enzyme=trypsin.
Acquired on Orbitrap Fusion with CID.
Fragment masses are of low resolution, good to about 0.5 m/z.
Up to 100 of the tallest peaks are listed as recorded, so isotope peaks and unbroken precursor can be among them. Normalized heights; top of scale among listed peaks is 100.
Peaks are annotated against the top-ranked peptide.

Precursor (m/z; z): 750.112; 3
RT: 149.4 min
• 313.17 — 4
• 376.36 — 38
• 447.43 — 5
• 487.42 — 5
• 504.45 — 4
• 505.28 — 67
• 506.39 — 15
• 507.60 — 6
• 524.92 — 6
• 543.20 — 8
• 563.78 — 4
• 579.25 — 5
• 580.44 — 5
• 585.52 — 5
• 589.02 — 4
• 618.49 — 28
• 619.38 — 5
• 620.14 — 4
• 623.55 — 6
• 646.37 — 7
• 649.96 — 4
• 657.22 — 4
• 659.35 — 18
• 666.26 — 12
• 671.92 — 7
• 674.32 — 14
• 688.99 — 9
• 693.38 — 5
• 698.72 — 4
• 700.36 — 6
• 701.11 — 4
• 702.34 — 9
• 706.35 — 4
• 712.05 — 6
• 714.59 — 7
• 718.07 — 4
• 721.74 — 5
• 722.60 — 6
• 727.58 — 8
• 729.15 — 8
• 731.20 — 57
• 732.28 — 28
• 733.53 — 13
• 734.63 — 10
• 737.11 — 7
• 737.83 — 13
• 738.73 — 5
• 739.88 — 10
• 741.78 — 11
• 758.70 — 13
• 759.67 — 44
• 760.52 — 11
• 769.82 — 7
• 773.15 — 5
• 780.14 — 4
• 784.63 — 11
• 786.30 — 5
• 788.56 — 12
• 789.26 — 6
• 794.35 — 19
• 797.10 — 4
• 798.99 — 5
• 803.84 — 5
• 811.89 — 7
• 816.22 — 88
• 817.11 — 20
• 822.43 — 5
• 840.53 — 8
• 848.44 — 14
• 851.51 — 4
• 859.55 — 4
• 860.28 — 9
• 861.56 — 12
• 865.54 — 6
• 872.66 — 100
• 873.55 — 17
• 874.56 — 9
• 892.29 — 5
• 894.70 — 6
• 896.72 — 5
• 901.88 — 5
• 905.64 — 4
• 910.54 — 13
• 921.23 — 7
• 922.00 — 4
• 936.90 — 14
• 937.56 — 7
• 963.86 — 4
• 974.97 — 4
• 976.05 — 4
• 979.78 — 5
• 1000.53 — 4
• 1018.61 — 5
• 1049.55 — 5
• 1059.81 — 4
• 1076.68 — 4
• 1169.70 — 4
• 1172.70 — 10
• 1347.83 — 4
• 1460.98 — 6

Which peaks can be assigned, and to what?
376.36 y1 +K[+229.1629], 505.28 y2 +E, 618.49 y3 +I, 788.56 y5 +GL, 1347.83 b10, 674.32 b10²⁺, 1460.98 b11 +I, 731.20 b11²⁺, 759.67 b12²⁺ +G, 816.22 b13²⁺ +L, 936.90 b15²⁺ +IE, 619.38 y3+i

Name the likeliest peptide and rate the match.
- [+229.1629]-IYDITNVLEGIGLIEK[+229.1629] 98%

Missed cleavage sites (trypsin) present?
It has none.